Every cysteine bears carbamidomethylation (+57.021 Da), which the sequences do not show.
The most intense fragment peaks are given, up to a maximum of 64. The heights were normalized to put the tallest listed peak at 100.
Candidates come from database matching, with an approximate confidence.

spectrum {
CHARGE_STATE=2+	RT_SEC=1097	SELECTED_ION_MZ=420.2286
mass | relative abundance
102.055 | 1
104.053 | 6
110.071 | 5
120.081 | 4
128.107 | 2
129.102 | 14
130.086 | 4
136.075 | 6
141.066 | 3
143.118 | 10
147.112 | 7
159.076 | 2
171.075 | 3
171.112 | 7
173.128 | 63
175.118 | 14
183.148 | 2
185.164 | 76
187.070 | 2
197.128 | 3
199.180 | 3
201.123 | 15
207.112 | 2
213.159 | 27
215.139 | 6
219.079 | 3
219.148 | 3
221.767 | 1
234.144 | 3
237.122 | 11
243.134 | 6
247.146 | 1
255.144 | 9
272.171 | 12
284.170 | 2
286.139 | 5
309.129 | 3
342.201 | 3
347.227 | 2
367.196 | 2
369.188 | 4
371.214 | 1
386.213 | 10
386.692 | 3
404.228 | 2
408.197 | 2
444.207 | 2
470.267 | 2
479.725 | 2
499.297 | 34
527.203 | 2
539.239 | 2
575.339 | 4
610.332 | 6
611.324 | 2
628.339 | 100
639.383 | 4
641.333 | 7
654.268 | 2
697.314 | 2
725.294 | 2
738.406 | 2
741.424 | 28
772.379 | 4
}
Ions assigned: 147.11 y1 +K | 347.23 y3 +SL | 575.34 y5 +EV | 738.41 y6 +Y | 129.10 y1-H2O | 130.09 y1-NH3 | 215.14 y4-NH3²⁺ | 237.12 a2 | 102.06 imm. E | 136.08 imm. Y
Assignment: TYEVSLK
Match probability: 90%
PTMs: none; Formula: C38H62N8O13; Precursor mass error: -1.2 ppm; Explained intensity: 10%; Bonds covered: 4 of 6; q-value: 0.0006; Order not shown by the fragments: E3-V4, S5-L6

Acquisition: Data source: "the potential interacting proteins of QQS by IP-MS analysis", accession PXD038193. Sample organism: Arabidopsis thaliana. Sample conditions: material: anthers; time: flower stage 12-15; genotype: QQS overexpression (35S:QQS-Flag); extract: anti-FLAG immunoprecipitation. The digestion used trypsin. Mass spectrometer LTQ, fragmentation HCD.